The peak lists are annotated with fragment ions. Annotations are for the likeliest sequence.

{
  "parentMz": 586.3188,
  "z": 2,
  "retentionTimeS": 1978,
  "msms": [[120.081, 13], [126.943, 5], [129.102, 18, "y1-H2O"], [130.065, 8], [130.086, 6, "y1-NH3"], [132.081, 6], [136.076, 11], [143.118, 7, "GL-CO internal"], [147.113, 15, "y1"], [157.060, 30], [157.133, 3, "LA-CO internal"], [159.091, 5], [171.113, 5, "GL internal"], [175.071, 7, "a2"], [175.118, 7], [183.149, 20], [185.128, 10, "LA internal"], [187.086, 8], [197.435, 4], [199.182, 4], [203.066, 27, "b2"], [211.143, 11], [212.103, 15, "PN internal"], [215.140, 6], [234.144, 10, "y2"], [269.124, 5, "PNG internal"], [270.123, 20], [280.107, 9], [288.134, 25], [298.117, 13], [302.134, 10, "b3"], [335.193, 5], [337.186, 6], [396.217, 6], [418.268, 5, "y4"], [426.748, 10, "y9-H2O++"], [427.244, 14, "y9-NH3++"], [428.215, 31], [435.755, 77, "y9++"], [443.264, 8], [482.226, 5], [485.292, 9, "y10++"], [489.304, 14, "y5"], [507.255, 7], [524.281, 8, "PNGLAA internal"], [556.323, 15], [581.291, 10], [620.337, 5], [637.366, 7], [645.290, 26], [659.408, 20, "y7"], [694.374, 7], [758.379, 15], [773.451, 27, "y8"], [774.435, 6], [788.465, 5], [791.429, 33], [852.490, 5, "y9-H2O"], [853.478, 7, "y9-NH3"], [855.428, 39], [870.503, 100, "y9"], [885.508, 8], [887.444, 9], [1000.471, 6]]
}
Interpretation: SDVPNGLAALSK (tentative, 50%) or SDVPNGLAAISK (tentative, 50%)
The sequence fits with Ile and with Leu.
Observed mass: 1170.623 Da

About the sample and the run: Digested with trypsin. The fragmentation method was HCD.